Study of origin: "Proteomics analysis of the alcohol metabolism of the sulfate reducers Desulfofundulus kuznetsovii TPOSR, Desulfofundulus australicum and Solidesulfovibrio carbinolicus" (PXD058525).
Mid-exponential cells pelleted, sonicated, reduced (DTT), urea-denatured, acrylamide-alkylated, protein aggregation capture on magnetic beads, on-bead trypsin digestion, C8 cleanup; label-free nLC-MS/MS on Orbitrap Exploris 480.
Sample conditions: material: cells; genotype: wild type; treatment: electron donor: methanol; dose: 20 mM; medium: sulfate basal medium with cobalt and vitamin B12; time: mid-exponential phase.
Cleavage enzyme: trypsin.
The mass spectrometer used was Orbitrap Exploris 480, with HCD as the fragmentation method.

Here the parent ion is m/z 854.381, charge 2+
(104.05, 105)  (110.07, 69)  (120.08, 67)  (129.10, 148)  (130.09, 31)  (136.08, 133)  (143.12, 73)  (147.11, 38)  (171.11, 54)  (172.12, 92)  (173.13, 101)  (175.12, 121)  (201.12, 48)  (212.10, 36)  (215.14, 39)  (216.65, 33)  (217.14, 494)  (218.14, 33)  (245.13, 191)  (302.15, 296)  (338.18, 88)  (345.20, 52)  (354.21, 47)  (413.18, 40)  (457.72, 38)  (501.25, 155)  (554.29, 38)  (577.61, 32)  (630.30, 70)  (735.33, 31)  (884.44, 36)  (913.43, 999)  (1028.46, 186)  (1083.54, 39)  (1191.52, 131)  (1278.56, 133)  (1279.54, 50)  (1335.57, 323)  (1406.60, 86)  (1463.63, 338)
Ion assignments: y1 (175.12) | y2 (338.18) | y3 (501.25) | y4 (630.30) | y6 (913.43) | y7 (1028.46) | y8 (1191.52) | y9 (1278.56) | y10 (1335.57) | y11 (1406.60) | y12 (1463.63) | b2 (245.13) | b3 (302.15) | a2 (217.14) | internal-LG-28 (143.12) | internal-LG (171.11) | imm. M (104.05) | imm. Y (136.08)
Suggested sequence: MLGAGSYDPWEYYR
Posterior probability: 0.99
Calculated monoisotopic mass: 1706.7399 Da; Backbone bonds with an ion: 11 of 13; From protein: Alpha-1,4 glucan phosphorylase (C3Y92_18205, A0A4P6HP61)